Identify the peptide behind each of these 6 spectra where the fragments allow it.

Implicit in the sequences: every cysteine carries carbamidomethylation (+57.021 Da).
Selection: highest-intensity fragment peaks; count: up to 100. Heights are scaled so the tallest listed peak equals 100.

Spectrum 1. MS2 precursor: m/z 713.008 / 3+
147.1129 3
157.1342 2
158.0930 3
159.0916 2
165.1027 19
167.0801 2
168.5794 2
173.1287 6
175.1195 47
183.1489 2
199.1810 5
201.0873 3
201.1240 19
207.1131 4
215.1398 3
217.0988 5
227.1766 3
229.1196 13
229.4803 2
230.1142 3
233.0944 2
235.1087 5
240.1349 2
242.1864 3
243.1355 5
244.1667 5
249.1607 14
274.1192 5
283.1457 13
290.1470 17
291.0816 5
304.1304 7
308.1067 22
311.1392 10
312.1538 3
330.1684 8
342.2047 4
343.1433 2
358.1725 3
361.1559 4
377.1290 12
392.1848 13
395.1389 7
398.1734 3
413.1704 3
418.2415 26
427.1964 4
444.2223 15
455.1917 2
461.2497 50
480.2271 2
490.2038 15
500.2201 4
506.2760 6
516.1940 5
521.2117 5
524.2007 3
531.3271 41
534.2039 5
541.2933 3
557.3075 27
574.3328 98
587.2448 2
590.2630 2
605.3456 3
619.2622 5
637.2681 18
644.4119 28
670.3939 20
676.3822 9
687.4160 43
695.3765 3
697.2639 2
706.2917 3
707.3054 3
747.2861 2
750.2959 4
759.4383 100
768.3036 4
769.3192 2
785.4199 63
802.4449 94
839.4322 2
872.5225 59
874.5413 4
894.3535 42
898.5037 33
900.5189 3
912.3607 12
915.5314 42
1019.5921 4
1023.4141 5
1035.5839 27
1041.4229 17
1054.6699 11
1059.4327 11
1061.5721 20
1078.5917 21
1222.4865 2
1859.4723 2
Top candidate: FCSIEMGSFYLDIIK(+43.01)DR (90%)
Matched intensity: 65%
Cleavages seen: 13 of 16
Residues the ladder does not order: F1-C2, I4-E5, G7-S8
Fragment matches: y(1) +R (175.1195); y(2) +D (290.1470); y(3) +K(+43.01) (461.2497); y(4) +I (574.3328); y(5) +I (687.4160); y(6) +D (802.4449); y(7) +L (915.5314); y(8) +Y (1078.5917); b(2) +FC (308.1067); b(3) +S (395.1389); b(5) +IE (637.2681); b(6) +M (768.3036); b(8) +GS (912.3607); b(9) +F (1059.4327); b(10) +Y (1222.4865); y(1)-NH3 (158.0930); y(3)-NH3 (444.2223); y(4)-NH3 (557.3075); y(5)-NH3 (670.3939); y(6)-NH3 (785.4199); y(7)-NH3 (898.5037); y(8)-NH3 (1061.5721); b(3)-H2O (377.1290); b(5)-H2O (619.2622); b(6)-H2O (750.2959); b(8)-H2O (894.3535); b(9)-H2O (1041.4229); int. SI-CO (173.1287); int. II-CO (199.1810); int. SI (201.1240); int. SF-CO (207.1131); int. IE-CO (215.1398); int. SF-H2O (217.0988); int. II (227.1766); int. LD (229.1196); int. SF (235.1087); int. IE (243.1355); int. FY-CO (283.1457); int. FY (311.1392); int. SIE-H2O (312.1538); int. SIE (330.1684); int. LDI (342.2047); int. CSI-H2O (343.1433); int. CSI (361.1559); int. YLD (392.1848); int. SFY (398.1734); int. GSFY (455.1917)

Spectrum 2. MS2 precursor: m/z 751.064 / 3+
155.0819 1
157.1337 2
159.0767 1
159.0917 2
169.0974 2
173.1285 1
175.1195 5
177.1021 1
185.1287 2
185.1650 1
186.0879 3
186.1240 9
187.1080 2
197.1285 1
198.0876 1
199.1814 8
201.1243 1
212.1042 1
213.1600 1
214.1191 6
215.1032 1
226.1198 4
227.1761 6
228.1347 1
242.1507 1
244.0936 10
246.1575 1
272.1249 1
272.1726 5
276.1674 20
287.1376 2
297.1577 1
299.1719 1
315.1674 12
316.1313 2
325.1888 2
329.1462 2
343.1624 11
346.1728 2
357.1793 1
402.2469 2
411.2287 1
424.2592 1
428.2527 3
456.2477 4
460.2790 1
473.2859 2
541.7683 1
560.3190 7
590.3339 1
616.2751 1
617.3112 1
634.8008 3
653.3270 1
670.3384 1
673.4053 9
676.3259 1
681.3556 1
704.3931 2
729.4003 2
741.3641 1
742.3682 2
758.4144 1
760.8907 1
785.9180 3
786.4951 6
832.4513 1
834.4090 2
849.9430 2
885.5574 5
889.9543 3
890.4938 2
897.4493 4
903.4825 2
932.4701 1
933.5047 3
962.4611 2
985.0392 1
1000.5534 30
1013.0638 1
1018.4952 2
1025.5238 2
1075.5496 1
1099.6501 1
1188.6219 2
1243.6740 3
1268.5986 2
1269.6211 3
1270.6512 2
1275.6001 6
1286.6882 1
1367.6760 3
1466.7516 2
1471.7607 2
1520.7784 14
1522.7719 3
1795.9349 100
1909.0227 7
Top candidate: AGDVIPQVVNVVESERPADTR (85%)
Matched intensity: 44%
Cleavages seen: 8 of 20
Residues the ladder does not order: A1-D3, V9-D19
Fragment matches: y(1) +R (175.1195); y(2) +T (276.1674); y(13) (1471.7607); y(14)(2+) +V (785.9180); y(15)(2+) +Q (849.9430); y(16) +P (1795.9349); y(17) +I (1909.0227); b(3) +AGD (244.0936); b(4) +V (343.1624); b(5) +I (456.2477); b(7) +PQ (681.3556); y(16)-NH3(2+) (889.9543); a(4) (315.1674); a(5) (428.2527); int. GDV (272.1249); int. PQV (325.1888); int. PQVV (424.2592)

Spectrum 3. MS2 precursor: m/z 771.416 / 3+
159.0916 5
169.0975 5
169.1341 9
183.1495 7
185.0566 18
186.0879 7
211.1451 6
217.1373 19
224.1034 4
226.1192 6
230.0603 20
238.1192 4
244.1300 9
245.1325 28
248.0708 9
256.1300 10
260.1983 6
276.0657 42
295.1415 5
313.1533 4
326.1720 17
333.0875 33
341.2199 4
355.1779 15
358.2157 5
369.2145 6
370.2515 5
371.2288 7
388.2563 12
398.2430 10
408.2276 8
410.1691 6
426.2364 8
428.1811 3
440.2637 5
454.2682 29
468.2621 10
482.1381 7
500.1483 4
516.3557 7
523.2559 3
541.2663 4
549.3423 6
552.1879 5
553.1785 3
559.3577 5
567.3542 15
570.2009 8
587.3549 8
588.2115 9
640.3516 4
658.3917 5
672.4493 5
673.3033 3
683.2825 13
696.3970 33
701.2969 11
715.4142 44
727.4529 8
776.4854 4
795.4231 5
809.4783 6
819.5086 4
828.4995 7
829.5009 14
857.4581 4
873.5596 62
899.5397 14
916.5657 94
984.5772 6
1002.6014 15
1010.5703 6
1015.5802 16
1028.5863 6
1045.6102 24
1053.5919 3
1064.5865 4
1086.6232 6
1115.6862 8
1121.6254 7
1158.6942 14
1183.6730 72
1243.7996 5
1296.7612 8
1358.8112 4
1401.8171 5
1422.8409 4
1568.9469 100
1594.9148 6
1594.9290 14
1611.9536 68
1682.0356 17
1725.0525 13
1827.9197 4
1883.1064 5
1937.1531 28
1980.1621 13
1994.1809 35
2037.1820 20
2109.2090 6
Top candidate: CDGPSALPLDKLEPFLK(+43.01)QIK (90%)
Matched intensity: 42%
Cleavages seen: 14 of 19
Residues the ladder does not order: C1-D2, S5-A6, P8-L9, D10-K11, I19-K20
Fragment matches: y(2) +IK (260.1983); y(3) +Q (388.2563); y(4) +K(+43.01) (559.3577); y(5) +L (672.4493); y(6) +F (819.5086); y(7) +P (916.5657); y(8) +E (1045.6102); y(9) +L (1158.6942); y(11) +DK (1401.8171); y(13) +PL (1611.9536); y(14) +L (1725.0525); y(16) +SA (1883.1064); y(17) +P (1980.1621); y(18) +G (2037.1820); b(2) +CD (276.0657); b(3) +G (333.0875); b(6) +PSA (588.2115); b(7) +L (701.2969); y(3)-NH3 (371.2288); y(7)-NH3 (899.5397); y(8)-NH3 (1028.5863); y(13)-NH3 (1594.9148); b(6)-H2O (570.2009); b(7)-H2O (683.2825); a(2) (248.0708); a(7) (673.3033); int. PSA-H2O (238.1192); int. PSA (256.1300); int. GPSA (313.1533); int. PLD (326.1720); int. PFL (358.2157); int. PSAL (369.2145); int. PLDK (454.2682); int. PLDKL (567.3542); int. PLDKLE (696.3970)

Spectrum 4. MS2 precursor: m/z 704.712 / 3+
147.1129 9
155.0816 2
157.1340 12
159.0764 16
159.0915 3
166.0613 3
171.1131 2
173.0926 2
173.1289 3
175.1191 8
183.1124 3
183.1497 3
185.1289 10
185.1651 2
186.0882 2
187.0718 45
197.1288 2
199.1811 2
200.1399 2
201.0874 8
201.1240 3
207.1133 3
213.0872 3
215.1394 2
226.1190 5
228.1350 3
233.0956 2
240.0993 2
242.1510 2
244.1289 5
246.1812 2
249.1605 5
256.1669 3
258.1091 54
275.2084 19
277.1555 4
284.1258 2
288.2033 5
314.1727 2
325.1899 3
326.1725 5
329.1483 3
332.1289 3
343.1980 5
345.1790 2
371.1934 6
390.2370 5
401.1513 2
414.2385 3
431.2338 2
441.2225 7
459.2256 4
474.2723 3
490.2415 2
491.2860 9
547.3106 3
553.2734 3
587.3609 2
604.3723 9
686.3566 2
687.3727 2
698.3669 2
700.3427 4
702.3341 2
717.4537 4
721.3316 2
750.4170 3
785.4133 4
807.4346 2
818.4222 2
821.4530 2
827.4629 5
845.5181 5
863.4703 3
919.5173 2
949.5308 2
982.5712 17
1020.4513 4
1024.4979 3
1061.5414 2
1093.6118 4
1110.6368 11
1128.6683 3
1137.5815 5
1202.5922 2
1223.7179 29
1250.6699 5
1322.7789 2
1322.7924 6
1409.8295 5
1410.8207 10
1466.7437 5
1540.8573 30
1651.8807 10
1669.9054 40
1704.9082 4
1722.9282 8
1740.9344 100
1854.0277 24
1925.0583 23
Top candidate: GEALAEMSVLQHQILTDKK with an M+1 precursor (50%); GEALAEMSVLQHQLLTDKK with an M+1 precursor (50%)
Fragment matches, taking the likeliest candidate: y(1) +K (147.1129); y(2) +K (275.2084); y(3) +D (390.2370); y(4) +T (491.2860); y(5) +L (604.3723); y(6) +I (717.4537); y(7) +Q (845.5181); y(8) +H (982.5712); y(9) +Q (1110.6368); y(10) +L (1223.7179); y(11) +V (1322.7789); y(12) +S (1409.8295); y(13) +M (1540.8573); y(14) +E (1669.9054); y(15) +A (1740.9344); y(16) +L (1854.0277); y(17) +A (1925.0583); b(2) +GE (187.0718); b(3) +A (258.1091); b(4) +L (371.1934); y(9)-NH3 (1093.6118); y(9)-NH3(2+) (547.3106); y(14)-H2O (1651.8807); y(15)-H2O (1722.9282); b(3)-H2O (240.0993); a(2) (159.0764); a(4) (343.1980); precursor-H2O(3+) (698.3669); int. AL-CO (157.1340); int. EA-CO (173.0926); int. AL (185.1289); int. LT-H2O (197.1288); int. EA (201.0874); int. LT (215.1394); int. LQ (242.1510); int. DK (244.1289); int. ALA (256.1669); int. EAL (314.1727); int. AEM (332.1289); int. TDK (345.1790); int. MSVL (431.2338); y(12)+i (1410.8207)

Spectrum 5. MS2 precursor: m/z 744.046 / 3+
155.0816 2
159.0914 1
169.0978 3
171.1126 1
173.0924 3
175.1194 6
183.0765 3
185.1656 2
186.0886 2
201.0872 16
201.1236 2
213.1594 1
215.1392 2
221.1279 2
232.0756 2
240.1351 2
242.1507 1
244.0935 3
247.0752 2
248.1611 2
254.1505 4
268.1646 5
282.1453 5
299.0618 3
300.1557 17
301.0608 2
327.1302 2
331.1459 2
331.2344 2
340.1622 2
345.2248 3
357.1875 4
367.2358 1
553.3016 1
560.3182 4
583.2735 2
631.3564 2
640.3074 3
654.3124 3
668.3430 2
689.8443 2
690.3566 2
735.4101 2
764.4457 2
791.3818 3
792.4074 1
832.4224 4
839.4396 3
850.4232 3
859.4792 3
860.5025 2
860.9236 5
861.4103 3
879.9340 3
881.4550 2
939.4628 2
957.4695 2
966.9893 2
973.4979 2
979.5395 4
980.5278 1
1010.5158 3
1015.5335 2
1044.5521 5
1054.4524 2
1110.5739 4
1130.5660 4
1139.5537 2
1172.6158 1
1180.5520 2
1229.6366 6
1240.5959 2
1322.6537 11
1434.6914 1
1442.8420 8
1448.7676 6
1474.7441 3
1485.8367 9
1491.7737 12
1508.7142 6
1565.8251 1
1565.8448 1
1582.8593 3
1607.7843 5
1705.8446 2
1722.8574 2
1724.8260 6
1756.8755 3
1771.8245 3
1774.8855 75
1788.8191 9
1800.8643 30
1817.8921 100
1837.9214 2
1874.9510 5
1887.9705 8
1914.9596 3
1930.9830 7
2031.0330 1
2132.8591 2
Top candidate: EAVLPGGDIGGNRDDYAAK(+43.01)LR (75%)
Fragment matches: y(1) +R (175.1194); y(6) (764.4457); y(12)(2+) (689.8443); y(13) +I (1491.7737); y(15)(2+) +GD (832.4224); y(16)(2+) +G (860.9236); y(17) +P (1817.8921); y(18) +L (1930.9830); y(19)(2+) +V (1015.5335); b(2) +EA (201.0872); b(3) +V (300.1557); b(18) (1771.8245); y(13)-NH3 (1474.7441); y(17)-NH3 (1800.8643); y(18)-NH3(2+) (957.4695); b(2)-H2O (183.0765); b(3)-H2O (282.1453); a(2) (173.0924); int. PG (155.0816); int. AV (171.1126); int. VL-CO (185.1656); int. VL (213.1594); int. LPG (268.1646); int. PGGD (327.1302); int. VLPG (367.2358)

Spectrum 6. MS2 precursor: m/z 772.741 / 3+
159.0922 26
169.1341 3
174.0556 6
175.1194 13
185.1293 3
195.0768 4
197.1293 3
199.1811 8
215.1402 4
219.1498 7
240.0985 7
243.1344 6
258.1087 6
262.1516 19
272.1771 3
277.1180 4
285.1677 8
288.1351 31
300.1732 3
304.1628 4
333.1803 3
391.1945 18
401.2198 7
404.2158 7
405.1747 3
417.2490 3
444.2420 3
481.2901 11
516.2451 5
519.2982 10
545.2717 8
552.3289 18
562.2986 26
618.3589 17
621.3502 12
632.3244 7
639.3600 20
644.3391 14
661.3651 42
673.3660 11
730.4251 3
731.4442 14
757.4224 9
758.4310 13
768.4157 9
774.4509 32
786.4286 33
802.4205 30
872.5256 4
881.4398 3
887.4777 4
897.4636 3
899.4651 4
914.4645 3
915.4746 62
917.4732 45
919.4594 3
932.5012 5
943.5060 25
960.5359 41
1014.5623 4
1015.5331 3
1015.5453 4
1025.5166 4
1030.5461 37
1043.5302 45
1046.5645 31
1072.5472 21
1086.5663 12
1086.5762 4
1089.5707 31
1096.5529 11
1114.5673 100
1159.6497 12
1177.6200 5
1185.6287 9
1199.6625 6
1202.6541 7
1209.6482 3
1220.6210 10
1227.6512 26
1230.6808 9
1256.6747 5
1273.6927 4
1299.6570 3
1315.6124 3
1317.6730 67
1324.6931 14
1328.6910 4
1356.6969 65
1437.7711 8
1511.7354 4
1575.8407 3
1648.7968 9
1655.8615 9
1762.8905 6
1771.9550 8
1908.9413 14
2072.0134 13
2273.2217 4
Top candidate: RQPVASFEQALEWLVK(+43.01)ESR (90%)
Matched intensity: 62%
Cleavages seen: 16 of 18
Residues the ladder does not order: R1-Q2, P3-V4
Fragment matches: y(1) +R (175.1194); y(2) +S (262.1516); y(3) +E (391.1945); y(4) +K(+43.01) (562.2986); y(5) +V (661.3651); y(6) +L (774.4509); y(7) +W (960.5359); y(8) +E (1089.5707); y(9) +L (1202.6541); y(10) +A (1273.6927); b(2) +RQ (285.1677); b(4) +PV (481.2901); b(5) +A (552.3289); b(6) +S (639.3600); b(7) +F (786.4286); b(8) +E (915.4746); b(9) +Q (1043.5302); b(10) +A (1114.5673); b(11) +L (1227.6512); b(12) +E (1356.6969); b(14) +WL (1655.8615); y(4)-NH3 (545.2717); y(5)-NH3 (644.3391); y(6)-NH3 (757.4224); y(7)-NH3 (943.5060); y(8)-NH3 (1072.5472); y(9)-NH3 (1185.6287); y(10)-NH3 (1256.6747); b(6)-H2O (621.3502); b(7)-H2O (768.4157); b(8)-H2O (897.4636); b(9)-H2O (1025.5166); b(10)-H2O (1096.5529); b(11)-H2O (1209.6482); a(7) (758.4310); a(8) (887.4777); a(9) (1015.5331); a(10) (1086.5762); a(11) (1199.6625); int. PV-CO (169.1341); int. AL (185.1293); int. PV (197.1293); int. LE-CO (215.1402); int. EQ-H2O (240.0985); int. LE (243.1344); int. EQ (258.1087); int. WL-CO (272.1771); int. FE (277.1180); int. WL (300.1732); imm W (159.0922)

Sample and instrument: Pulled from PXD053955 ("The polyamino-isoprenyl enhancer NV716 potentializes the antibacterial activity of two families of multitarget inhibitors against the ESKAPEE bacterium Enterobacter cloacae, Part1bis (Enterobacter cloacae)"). The sample was obtained from Enterobacter cloacae. The study tests whether the membrane-permeabilizing enhancer NV716 lets oxadiazolone (OX) and cyclipostin/cyclophostin (CyC) inhibitors act on Enterobacter cloacae. It identifies their protein targets by click-chemistry activity-based protein profiling. Cultures were treated with alkyne probes iBPyneOX or CyC32yne plus NV716, or DMSO plus NV716 as the control. Biotin-clicked proteins were enriched on streptavidin and compared by label-free quantification. Protein cleavage by trypsin. The data come from Q Exactive Plus. Charge deconvolution was applied to those fragments whose charge was readable.